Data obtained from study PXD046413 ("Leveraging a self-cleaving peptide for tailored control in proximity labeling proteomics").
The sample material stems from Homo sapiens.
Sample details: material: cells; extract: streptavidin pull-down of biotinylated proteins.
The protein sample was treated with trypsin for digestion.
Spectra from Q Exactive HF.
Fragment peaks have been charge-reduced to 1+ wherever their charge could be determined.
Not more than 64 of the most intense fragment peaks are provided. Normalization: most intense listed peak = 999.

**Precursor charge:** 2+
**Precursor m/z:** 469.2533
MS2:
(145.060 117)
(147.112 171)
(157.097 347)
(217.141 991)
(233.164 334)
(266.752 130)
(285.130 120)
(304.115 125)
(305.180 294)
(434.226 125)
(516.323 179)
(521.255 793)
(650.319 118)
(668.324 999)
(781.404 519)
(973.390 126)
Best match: GVLFSESAK
Posterior probability: 99%
PTMs: none
Molecular formula: C42H68N10O14
Theoretical neutral mass: 936.4916 Da
Mass error: +0.4 ppm
Explained intensity: 64%
Bonds covered: 6 of 8
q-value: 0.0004
Organism: Homo sapiens
Measured neutral mass: 936.492 Da
Order not shown by the fragments: G1-V2, S7-A8
Labelled peaks: y1 at 147.112; b2 at 157.097; internal-SES at 304.115; y3 at 305.180; y4 at 434.226; y5 at 521.255; y6-H2O at 650.319; y6 at 668.324; y7 at 781.404